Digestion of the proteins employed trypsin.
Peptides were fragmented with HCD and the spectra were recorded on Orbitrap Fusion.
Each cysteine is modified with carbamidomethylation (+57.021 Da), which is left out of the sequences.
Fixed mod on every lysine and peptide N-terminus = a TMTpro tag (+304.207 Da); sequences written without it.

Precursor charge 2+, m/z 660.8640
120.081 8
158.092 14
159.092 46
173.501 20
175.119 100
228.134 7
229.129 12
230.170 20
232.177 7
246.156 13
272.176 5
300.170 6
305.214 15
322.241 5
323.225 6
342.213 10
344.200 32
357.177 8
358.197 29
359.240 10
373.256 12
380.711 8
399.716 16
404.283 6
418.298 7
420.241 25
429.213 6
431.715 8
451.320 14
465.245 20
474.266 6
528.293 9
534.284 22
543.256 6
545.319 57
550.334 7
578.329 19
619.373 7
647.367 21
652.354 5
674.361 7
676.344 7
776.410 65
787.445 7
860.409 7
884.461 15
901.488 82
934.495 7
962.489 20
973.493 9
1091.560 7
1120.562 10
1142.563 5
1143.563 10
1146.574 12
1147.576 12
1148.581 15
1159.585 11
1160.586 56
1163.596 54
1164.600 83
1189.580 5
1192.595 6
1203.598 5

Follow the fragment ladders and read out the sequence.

Precursor at m/z 660.8640 and 2+, hence neutral mass 1319.713 Da.

y-ion ladder, read starting at the C-terminus, from H2O plus a proton (19.018):
y1 175.119: +156.101 = R
y2 246.156: +71.037 = A
y3 359.240: +113.084 = L/I
y4 545.319: +186.079 = W
y5 674.361: +129.042 = E
y6 787.445: +113.084 = L/I
y7 901.488: +114.043 = N
Taking the last y ion from MH+ leaves 419.23 = D with the terminal +304.21

b fragments, read from the N-terminus, starting with one proton (1.007):
b1 420.241: +419.234 = D with the terminal +304.21
b2 534.284: +114.043 = N
b3 647.367: +113.083 = L/I
b4 776.410: +129.043 = E
b5 962.489: +186.079 = W
The whole peptide (MH+ - H2O) lies 340.22 above the last b ion, matching a gap that this step does not resolve

The spectrum is assigned to DNLEWLAR, calculated mass 1319.716 Da. Caveat: nothing in these steps tells L from I.

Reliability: firm, 99%
Assignments: 175.12 is y1 | 901.49 is y7 | 776.41 is b4 | 545.32 is y4 | 159.09 is immonium W | 420.24 is b1 | 534.28 is b2 | 647.37 is b3 | 962.49 is b5 | 884.46 is y7-17 | 305.21 is intact tag | 158.09 is y1-17 | 246.16 is y2 | 229.13 is y2-17 | 342.21 is y3-17 | 359.24 is y3 | 528.29 is y4-17 | 357.18 is internal NLE | 787.45 is y6 | 228.13 is internal NL | 619.37 is a3 | 934.50 is a5 | 674.36 is y5 | 429.21 is internal LEW | 300.17 is internal WL | 543.26 is internal NLEW | 652.35 is precursor-17^2+ | 272.18 is internal WL-28